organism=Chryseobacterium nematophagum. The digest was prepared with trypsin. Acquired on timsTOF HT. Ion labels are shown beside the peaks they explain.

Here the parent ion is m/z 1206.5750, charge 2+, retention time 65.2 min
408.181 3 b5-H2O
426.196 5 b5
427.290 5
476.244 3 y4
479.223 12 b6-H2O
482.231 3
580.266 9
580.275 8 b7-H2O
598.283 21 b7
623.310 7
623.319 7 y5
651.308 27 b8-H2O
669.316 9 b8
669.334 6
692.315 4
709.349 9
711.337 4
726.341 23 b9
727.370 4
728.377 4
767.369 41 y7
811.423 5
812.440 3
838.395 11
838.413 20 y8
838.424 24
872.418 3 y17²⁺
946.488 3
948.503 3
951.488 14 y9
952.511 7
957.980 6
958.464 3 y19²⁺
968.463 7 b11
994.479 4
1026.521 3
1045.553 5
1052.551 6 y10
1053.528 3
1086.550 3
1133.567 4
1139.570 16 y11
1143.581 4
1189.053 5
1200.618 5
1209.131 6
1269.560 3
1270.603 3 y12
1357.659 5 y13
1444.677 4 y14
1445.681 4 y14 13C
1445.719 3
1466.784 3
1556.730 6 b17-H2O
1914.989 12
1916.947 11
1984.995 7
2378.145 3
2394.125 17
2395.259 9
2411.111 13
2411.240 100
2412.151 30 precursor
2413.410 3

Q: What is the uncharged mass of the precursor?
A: With 1.00728 as the proton mass, (m/z − 1.00728) × 2 = 2411.135 Da.

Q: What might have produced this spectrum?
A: [Gln->pyro-Glu]-QLGGSATAGLESSMSTLAGSFDSVR
ID confidence: confident

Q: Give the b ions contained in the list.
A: b5, b7, b8, b9 and b11.

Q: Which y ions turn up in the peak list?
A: y4, y5, y7, y8, y9, y10, y11, y12, y13, y14, y17 and y19.

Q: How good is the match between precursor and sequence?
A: With a calculated m/z of 1206.5710, the error comes to +3.3 ppm.

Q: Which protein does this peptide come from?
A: Thiol-activated cytolysin (D1631_06400, A0A3M7L8Z7), residues 319 to 343.